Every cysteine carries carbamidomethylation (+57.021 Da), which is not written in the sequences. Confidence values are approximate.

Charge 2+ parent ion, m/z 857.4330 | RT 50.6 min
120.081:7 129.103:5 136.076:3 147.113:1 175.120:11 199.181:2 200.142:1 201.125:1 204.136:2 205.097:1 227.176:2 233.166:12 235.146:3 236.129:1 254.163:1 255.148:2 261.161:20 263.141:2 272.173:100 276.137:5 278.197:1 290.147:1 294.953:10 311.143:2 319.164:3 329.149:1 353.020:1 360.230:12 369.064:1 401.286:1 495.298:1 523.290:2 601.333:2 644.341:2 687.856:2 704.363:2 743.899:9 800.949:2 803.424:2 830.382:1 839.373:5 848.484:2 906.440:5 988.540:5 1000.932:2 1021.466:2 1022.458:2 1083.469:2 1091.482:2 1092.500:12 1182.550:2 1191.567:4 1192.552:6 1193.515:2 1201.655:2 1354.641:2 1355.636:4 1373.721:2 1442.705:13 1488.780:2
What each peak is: 175.120 [y1 +R], 272.173 [y2 +P], 644.341 [y5 +EKD], 906.440 [y7 +FD], 1021.466 [y8 +N[+0.9840]], 1092.500 [y9 +A], 1191.567 [y10 +V], 1354.641 [y11 +Y], 261.161 [b2 +FL], 360.230 [b3 +V], 523.290 [b4 +Y], 1442.705 [b12], 254.163 [y2-H2O], 255.148 [y2-NH3], 1182.550 [b10-NH3], 233.166 [a2], 495.298 [a4], 235.146 [internal VY-CO], 263.141 [internal VY], 120.081 [imm. F], 136.076 [imm. Y]
Candidates, best first:
1. FLVYVAN[+0.9840]FDEKDPR 0.99
Modifications: deamidation on N7 | Monoisotopic mass: 1712.8410 Da | Mass error: +6.1 ppm | Share of listed intensity explained: 69% | Organism: Homo sapiens | Precursor neutral mass: 1712.851 Da

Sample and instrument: Source organism: Homo sapiens. Digest: trypsin. Method used for fragmentation: HCD.